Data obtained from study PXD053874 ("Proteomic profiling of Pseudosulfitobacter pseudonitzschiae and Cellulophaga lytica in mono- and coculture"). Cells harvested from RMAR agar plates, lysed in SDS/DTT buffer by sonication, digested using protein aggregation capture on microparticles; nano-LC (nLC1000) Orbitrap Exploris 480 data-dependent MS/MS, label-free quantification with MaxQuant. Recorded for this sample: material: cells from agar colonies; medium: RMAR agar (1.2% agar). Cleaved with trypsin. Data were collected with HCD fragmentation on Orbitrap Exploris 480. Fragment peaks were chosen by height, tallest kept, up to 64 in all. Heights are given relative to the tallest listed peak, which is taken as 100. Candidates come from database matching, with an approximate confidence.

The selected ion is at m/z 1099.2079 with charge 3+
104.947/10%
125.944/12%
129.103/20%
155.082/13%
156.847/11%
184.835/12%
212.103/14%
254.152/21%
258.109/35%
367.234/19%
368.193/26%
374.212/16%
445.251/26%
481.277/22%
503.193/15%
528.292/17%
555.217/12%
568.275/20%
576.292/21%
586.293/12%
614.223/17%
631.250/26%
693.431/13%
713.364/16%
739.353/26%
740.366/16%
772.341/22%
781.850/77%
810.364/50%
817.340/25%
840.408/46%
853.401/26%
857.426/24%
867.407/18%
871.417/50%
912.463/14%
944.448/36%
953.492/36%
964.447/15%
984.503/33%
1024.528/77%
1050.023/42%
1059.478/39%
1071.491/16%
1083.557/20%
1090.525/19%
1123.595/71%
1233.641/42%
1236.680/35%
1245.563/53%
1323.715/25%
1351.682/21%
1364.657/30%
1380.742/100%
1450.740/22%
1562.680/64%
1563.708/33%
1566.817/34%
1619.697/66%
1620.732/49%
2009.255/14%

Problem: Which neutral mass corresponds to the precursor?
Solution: Subtract 1.00728 from the m/z and multiply the result by 3: 3294.602 Da.

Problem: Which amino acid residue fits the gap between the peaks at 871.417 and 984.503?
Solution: The gap equals 113.086 and corresponds to leucine or isoleucine (L/I), which has a residue mass of 113.084.

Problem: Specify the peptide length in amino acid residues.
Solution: Length: 32 residues.

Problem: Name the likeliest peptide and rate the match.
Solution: GTQEGLDAVIVNPGVILGPGYWDSGSGQFFSK 90%

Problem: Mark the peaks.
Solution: 129.103 is y1-H2O, 212.103 is int(GPG), 254.152 is int(PGV), 367.234 is int(PGVI), 368.193 is int(VNPG), 528.292 is y4, 568.275 is b6-H2O, 586.293 is b6, 713.364 is y6, 772.341 is b8, 781.850 is y14^2, 810.364 is y15^2, 853.401 is b9-H2O, 857.426 is y8, 871.417 is b9, 944.448 is y9, 964.447 is y18-NH3^2, 984.503 is b10, 1050.023 is y20^2, 1059.478 is y10, 1083.557 is b11, 1245.563 is y11, 1351.682 is b14, 1450.740 is b15, 1562.680 is y14, 1619.697 is y15
Apparently also in the isolation window: ADAMNQWGSIVALTYMAAQR (2+, m/z 1099.04): 258.109 is b3, 445.251 is y4, 503.193 is b5, 576.292 is y5, 631.250 is b6, 739.353 is y6, 840.408 is y7, 953.492 is y8, 1024.528 is y9, 1123.595 is y10, 1236.680 is y11, 1323.715 is y12, 1380.742 is y13, 1566.817 is y14